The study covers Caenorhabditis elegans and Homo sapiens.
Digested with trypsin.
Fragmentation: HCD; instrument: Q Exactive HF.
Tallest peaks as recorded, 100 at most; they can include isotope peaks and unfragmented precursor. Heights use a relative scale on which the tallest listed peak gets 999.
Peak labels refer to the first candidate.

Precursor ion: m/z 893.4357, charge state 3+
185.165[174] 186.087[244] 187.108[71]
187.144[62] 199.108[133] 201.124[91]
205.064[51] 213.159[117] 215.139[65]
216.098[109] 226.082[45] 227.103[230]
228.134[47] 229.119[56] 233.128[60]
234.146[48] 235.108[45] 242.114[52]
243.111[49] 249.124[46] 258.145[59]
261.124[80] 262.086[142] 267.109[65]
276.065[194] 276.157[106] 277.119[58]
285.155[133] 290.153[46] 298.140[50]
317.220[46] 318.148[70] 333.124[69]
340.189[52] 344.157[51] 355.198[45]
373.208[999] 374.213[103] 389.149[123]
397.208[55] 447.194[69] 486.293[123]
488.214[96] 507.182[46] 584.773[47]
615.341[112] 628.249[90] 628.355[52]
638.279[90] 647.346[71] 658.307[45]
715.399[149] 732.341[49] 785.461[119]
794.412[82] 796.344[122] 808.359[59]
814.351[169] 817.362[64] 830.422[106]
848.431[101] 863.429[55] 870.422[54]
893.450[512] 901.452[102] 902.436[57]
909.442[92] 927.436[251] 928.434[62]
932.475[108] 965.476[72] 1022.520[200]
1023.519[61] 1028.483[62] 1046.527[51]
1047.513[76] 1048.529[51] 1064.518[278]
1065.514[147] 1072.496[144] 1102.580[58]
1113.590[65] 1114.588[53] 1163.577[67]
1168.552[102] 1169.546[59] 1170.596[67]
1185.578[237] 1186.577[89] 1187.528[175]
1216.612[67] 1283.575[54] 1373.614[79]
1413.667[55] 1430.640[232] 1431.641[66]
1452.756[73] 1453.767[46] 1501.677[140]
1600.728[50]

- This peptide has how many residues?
  It contains 24 residues.

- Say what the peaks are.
  276.16 -> y2 +EK; 373.21 -> y3 +P; 187.11 -> y3^2+; 486.29 -> y4 +I; 615.34 -> y5 +E; 932.48 -> y8 +M[Oxidation]GI; 1102.58 -> y10 +GL; 1216.61 -> y11 +N; 216.10 -> b2 +SQ; 628.25 -> b5 +M[Oxidation]HQ; 814.35 -> b7 +SV; 927.44 -> b8 +I; 1028.48 -> b9 +T; 817.36 -> b15^2+; 258.15 -> y2-18; 355.20 -> y3-18; 796.34 -> b7-18; 1168.55 -> b11-18; 584.77 -> b11-18^2+; 658.31 -> b12-18^2+; 808.36 -> b15-18^2+; 285.16 -> NGL internal; 318.15 -> GLM[Oxidation] internal; 340.19 -> EIP internal; 447.19 -> M[Oxidation]GIE internal; 374.21 -> y3 isotope; 928.43 -> b8 isotope; 1169.55 -> b11-18 isotope

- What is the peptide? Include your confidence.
  SQM[Oxidation]HQSVITGTFENGLM[Oxidation]GIEIPEK - high, 99%

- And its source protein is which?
  Short/branched chain specific acyl-CoA dehydrogenase, mitochondrial (acdh-3, O44549, Caenorhabditis elegans), residues 70 to 93.